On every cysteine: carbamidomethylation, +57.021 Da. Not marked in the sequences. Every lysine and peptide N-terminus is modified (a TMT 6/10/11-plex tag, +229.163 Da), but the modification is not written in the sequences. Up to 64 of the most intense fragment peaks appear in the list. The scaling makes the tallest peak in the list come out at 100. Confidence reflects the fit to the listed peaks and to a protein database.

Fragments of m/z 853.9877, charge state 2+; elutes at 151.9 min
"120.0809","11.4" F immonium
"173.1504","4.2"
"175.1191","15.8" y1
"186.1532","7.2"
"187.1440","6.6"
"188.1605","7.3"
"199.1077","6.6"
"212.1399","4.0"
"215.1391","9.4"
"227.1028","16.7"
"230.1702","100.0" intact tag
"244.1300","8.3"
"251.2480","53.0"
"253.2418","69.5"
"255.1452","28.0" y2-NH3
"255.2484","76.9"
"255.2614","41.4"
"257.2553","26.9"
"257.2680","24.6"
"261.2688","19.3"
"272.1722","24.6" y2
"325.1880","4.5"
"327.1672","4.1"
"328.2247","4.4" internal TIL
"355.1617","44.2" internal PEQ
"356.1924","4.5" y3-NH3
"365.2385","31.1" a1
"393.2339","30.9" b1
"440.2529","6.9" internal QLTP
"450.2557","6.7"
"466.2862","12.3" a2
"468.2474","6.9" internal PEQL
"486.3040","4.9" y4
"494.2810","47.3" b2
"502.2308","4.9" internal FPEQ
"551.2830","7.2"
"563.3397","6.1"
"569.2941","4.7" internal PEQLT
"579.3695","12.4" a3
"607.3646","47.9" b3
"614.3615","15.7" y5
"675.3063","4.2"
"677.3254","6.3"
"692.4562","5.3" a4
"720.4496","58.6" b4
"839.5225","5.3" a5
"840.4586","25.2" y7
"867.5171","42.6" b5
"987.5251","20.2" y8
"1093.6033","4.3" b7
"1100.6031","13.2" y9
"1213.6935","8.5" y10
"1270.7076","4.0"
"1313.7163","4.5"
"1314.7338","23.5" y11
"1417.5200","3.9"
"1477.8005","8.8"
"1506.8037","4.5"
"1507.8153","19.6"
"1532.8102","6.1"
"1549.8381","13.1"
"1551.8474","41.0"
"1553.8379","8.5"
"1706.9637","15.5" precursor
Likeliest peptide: YTILFPEQLTPR
How sure: almost certain
Mods: only the fixed ones; Calculated mass: 1705.9606 Da; Mass error: +0.1 ppm

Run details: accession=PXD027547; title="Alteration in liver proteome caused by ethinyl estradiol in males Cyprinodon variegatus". Sample organism: Cyprinodon variegatus. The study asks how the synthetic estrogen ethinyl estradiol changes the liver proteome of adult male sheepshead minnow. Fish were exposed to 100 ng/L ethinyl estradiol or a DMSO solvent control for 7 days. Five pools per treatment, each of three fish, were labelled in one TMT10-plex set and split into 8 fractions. Digestion of the proteins employed trypsin. Data acquired on LTQ Orbitrap Elite.